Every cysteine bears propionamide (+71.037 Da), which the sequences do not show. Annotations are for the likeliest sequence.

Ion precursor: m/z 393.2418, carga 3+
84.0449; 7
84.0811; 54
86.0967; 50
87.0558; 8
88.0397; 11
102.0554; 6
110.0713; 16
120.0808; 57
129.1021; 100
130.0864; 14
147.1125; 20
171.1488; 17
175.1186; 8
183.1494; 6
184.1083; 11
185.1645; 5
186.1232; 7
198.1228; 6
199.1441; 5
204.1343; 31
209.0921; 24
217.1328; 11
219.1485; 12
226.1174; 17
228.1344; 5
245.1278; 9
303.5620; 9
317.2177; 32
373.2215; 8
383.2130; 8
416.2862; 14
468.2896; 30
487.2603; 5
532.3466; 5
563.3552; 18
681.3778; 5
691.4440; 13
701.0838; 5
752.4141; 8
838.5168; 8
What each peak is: 147.1125: y1, 204.1343: y2, 317.2177: y3, 416.2862: y4, 563.3552: y5, 691.4440: y6, 838.5168: y7, 468.2896: y8 2+, 487.2603: b4, 129.1021: y1-H2O, 130.0864: y1-NH3, 186.1232: y2-H2O, 226.1174: b2-NH3, 87.0558: a1, 217.1328: int. PF-CO, 245.1278: int. PF, 373.2215: int. KPF, 84.0811: imm(K-NH3), 86.0967: imm(L/I), 120.0808: imm(F)
Peptide: NKPFKFVLGK, 0.99
Theoretical neutral mass: 1176.7019 Da | Explained intensity: 74% | Bonds covered: 8 of 9 | Measured neutral mass: 1176.704 Da

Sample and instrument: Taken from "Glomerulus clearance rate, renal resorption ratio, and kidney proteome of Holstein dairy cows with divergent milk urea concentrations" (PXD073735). Sample species: Bos taurus. Experimental condition: strain: German Holstein; material: kidney cortex and medulla; medium: total mixed ration, 15% crude protein. Digestion of the proteins employed trypsin. The instrument was Q Exactive HF.